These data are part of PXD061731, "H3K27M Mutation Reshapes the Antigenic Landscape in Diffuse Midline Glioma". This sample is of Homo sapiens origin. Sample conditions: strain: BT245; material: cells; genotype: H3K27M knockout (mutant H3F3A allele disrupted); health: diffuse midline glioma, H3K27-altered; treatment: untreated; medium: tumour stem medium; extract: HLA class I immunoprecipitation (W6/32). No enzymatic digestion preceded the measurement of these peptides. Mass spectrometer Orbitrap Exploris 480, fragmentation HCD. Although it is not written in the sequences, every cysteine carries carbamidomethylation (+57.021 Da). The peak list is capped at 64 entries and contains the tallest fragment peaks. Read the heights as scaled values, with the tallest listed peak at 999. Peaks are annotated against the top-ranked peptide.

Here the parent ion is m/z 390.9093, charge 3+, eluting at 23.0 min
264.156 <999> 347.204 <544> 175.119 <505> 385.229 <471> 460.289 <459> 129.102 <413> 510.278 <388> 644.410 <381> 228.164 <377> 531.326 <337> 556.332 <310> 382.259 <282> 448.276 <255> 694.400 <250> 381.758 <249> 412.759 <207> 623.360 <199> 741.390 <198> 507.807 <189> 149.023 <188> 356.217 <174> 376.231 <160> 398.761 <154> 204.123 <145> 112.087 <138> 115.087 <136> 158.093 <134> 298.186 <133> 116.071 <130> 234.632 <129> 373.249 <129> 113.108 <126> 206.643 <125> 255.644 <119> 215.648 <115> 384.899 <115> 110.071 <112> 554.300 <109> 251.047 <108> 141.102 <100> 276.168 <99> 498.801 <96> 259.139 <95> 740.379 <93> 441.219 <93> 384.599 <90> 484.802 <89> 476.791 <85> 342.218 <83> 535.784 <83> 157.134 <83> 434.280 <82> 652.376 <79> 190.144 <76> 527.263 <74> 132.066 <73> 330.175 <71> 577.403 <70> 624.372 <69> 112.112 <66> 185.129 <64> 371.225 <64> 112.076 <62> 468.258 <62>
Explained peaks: y1+ +R = 175.119, y2+ +T = 276.168, y3+ +A = 347.204, y4+ +I = 460.289, y5+ +A = 531.326, y6+ +I = 644.410, y9++ +VRD = 507.807, b3++ +RVR = 206.643, b4++ +D = 264.156, b6++ +IA = 356.217, b7++ +I = 412.759, b8++ +A = 448.276, b9++ +T = 498.801, y1-NH3+ = 158.093, y2-NH3+ = 259.139, y3-NH3+ = 330.175, b4-NH3+ = 510.278, b4-NH3++ = 255.644, b5-NH3+ = 623.360, b6-NH3+ = 694.400, prec-NH3+++ = 385.229, int. IA-CO = 157.134, int. IA = 185.129, R-NH3 immonium = 112.087
Candidate: RVRDIAIATR, probability 99%
Chemical formula: C49H91N19O14; Bonds covered: 8 of 9; Stretches of unproven order: V2-R3